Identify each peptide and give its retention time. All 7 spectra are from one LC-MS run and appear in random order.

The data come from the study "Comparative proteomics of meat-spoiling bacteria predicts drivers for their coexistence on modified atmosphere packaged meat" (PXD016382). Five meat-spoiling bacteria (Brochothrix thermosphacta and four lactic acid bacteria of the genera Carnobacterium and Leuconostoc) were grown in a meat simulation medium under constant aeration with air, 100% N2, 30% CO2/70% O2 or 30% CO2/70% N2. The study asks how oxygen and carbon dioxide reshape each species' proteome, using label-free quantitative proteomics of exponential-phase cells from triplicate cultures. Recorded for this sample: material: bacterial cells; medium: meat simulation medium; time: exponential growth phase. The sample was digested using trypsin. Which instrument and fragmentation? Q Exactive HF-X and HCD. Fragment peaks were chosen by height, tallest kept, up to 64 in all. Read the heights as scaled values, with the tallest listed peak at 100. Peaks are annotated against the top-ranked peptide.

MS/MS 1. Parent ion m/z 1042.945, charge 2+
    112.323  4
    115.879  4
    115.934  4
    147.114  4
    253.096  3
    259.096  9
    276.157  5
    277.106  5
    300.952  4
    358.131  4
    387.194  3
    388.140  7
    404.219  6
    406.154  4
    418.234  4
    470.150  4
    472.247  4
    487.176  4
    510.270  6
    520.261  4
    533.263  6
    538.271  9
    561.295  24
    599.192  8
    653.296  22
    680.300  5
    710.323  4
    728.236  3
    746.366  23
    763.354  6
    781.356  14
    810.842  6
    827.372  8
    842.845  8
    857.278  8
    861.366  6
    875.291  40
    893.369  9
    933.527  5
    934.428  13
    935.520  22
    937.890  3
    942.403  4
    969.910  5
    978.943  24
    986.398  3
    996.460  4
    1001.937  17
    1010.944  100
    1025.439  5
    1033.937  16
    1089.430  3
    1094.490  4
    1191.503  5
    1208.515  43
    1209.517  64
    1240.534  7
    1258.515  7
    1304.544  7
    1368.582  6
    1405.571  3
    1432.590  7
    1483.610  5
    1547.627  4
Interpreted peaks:
147.114	y1
276.157	y2
387.194	y3-NH3
404.219	y3
510.270	a5
520.261	b5-H2O
533.263	y4
538.271	b5
653.296	b6
680.300	y5
710.323	b7
763.354	b8-H2O
781.356	b8
810.842	y14-CH4SO++
827.372	y6
842.845	y14++
861.366	y15-CH4SO++
893.369	y15++
942.403	y7
986.398	y17++
996.460	b10
1010.944	parent-CH4SO++
1025.439	y8-CH4SO
1033.937	parent-H2O++
1089.430	y8
1240.534	y10-CH4SO
1258.515	b12
1304.544	y10
1368.582	y12-CH4SO
1405.571	b13
1432.590	y12
1483.610	y13-CH4SO
1547.627	y13
Best match: IGETHDGASQM[Oxidation]DFM[Oxidation]EQEK
Posterior probability: 0.99
Close rivals: none
Elution time: 29.5 minutes

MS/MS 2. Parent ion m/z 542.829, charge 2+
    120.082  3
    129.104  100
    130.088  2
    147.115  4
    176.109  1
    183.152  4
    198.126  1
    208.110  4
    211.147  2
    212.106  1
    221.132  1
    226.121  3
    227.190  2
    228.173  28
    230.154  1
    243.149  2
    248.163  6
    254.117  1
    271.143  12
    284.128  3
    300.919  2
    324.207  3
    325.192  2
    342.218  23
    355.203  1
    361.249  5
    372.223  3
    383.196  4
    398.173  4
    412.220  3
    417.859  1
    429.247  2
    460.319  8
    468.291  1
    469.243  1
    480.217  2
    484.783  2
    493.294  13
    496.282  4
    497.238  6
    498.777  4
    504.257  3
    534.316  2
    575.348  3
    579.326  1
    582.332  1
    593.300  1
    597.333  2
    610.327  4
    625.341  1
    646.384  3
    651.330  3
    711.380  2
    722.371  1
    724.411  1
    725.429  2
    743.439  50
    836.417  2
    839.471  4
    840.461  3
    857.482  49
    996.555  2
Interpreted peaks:
129.104	y1-H2O
130.088	y1-NH3
147.115	y1
211.147	b2-NH3
212.106	internal NP
228.173	b2
230.154	y2-H2O
243.149	internal KN
248.163	y2
284.128	internal PAD
324.207	b3-H2O
325.192	b3-NH3
342.218	b3
361.249	y3
372.223	y7++
383.196	internal PADV
398.173	internal NPAD
429.247	y8++
460.319	y4
484.783	y9-NH3++
493.294	y9++
496.282	internal PADVL
534.316	parent-NH3++
575.348	y5
597.333	internal PADVLT
625.341	b6
646.384	y6
724.411	b7
725.429	y7-H2O
743.439	y7
839.471	y8-H2O
840.461	y8-NH3
857.482	y8
Best match: VKNPADVLTK
Posterior probability: 0.99
Close rivals: none
Looks chimeric with: FTNAFGSNAR [z=2] - y5 504.257, y6 651.330, y7 722.371, y8 836.417
Elution time: 35.2 minutes

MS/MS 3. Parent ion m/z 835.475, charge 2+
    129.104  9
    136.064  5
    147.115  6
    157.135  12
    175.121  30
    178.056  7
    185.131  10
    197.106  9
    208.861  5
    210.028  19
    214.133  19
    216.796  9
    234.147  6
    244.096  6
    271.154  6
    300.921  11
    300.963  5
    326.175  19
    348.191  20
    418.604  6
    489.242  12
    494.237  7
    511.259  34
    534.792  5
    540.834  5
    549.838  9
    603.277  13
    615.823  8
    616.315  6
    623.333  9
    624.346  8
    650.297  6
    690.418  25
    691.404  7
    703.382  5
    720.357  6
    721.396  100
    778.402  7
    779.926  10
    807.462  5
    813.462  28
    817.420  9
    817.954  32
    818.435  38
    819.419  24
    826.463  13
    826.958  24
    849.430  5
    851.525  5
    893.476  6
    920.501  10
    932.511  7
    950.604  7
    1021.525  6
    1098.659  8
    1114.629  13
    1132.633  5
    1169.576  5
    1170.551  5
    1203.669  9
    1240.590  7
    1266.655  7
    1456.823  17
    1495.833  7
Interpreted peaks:
175.121	y1
197.106	b2-NH3
214.133	b2
271.154	b3
691.404	y13-H2O++
720.357	y6
819.419	y7
826.463	parent-H2O++
826.958	parent-NH3++
851.525	b9
932.511	y8
950.604	b10
1114.629	y10-H2O
1132.633	y10
1203.669	y11
1456.823	y14
1495.833	b15
Best match: GRGPVATVLVQQGTMR
Posterior probability: 0.99
Close rivals: none
Elution time: 41.5 minutes

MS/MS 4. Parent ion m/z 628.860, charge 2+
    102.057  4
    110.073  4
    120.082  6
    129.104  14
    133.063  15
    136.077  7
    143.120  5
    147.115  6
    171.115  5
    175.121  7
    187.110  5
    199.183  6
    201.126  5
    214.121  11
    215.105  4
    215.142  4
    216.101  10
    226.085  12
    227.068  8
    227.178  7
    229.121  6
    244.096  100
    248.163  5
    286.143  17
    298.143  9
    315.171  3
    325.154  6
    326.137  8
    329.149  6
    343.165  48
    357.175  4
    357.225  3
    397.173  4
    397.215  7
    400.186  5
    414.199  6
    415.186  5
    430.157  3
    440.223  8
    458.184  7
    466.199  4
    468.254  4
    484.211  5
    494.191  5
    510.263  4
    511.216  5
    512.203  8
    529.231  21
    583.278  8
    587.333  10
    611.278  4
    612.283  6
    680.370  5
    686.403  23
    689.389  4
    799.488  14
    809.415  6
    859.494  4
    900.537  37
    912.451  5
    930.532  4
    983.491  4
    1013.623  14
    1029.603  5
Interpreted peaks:
175.121	y1
216.101	a2
226.085	b2-H2O
227.068	b2-NH3
244.096	b2
440.223	b4-H2O
587.333	y5
686.403	y6
799.488	y7
900.537	y8
1013.623	y9
Best match: DQITIVNNAIR
Posterior probability: 0.99
Close rivals: none
Elution time: 45.5 minutes

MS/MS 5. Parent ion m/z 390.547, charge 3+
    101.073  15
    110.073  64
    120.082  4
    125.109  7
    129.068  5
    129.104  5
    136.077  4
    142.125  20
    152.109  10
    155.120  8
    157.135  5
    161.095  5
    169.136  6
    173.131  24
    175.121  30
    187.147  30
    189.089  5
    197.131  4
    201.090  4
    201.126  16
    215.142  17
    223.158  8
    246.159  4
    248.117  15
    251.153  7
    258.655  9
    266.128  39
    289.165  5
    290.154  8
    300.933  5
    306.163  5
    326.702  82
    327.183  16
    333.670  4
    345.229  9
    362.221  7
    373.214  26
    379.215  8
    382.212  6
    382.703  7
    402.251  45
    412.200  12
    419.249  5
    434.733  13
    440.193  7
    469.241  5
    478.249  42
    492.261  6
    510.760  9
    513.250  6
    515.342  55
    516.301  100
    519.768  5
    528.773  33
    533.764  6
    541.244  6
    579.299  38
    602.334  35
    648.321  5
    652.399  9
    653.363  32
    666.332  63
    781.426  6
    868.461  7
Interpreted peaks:
101.073	immonium Q
110.073	immonium H
175.121	y1
187.147	a2
197.131	b2-H2O
215.142	b2
258.655	y4++
306.163	y2
327.183	y5++
382.703	y6-NH3++
419.249	y3
434.733	y7++
440.193	internal SSQH
469.241	y8-H2O++
478.249	y8++
516.301	y4
519.768	y9-H2O++
528.773	y9++
653.363	y5
781.426	y6
868.461	y7
Best match: LTSSQHPIMR
Posterior probability: 0.99
Close rivals: none
Elution time: 27.1 minutes

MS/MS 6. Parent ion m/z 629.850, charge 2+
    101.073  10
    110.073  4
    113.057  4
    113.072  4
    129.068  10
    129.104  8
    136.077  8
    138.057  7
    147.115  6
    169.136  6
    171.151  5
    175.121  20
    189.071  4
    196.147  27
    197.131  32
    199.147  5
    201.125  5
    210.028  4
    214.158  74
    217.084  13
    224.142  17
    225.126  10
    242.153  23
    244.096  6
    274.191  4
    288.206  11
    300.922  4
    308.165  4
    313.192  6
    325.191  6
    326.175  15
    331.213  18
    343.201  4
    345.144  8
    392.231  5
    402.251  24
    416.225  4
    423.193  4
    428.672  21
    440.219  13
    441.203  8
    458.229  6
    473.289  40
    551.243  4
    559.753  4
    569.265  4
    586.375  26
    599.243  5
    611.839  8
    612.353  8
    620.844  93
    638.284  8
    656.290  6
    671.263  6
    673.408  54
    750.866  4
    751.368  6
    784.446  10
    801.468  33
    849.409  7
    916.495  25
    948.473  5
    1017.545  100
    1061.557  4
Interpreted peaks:
101.073	a1
129.068	internal AG
175.121	y1
201.125	internal SL
214.158	a2
217.084	internal TD
224.142	b2-H2O
225.126	b2-NH3
242.153	b2
244.096	internal DQ
274.191	y2
313.192	internal LAAG
325.191	b3-H2O
326.175	b3-NH3
331.213	y3
343.201	b3
345.144	internal TDQ
392.231	y8-H2O++
402.251	y4
440.219	b4-H2O
441.203	b4-NH3
458.229	b4
473.289	y5
569.265	b5-NH3
586.375	y6
620.844	parent-H2O++
656.290	b6-NH3
673.408	y7
784.446	y8-NH3
801.468	y8
916.495	y9
1017.545	y10
Best match: QITDQSLAAGVR
Posterior probability: 0.99
Close rivals: none
Elution time: 39.0 minutes

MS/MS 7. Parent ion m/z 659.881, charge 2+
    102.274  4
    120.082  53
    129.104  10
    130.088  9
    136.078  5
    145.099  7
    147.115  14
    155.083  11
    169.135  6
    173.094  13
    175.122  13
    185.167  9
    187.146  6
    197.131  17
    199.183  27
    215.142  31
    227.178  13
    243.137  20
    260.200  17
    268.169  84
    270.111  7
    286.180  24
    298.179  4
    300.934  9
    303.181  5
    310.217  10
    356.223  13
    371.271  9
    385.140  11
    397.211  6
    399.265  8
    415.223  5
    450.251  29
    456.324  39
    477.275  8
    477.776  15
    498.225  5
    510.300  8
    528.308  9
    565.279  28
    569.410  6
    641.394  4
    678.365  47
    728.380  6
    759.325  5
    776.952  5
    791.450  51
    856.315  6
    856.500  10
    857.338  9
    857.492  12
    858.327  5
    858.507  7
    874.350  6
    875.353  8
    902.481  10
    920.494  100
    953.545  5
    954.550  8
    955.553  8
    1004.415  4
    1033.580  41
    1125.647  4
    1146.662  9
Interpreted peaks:
120.082	immonium F
145.099	a2
155.083	b2-H2O
173.094	b2
175.122	y1
187.146	internal TL-CO
197.131	internal TL-H2O
199.183	internal LI-CO
215.142	internal TL
227.178	internal LI
243.137	internal IE
268.169	b3-H2O
286.180	b3
303.181	y2
356.223	internal LIE
371.271	a4
399.265	b4
450.251	y3
510.300	b5-H2O
528.308	b5
565.279	y4
641.394	b6
678.365	y5
791.450	y6
902.481	y7-H2O
920.494	y7
1033.580	y8
1146.662	y9
Best match: ATLIEIIDFQR
Posterior probability: 0.99
Close rivals: none
Elution time: 60.5 minutes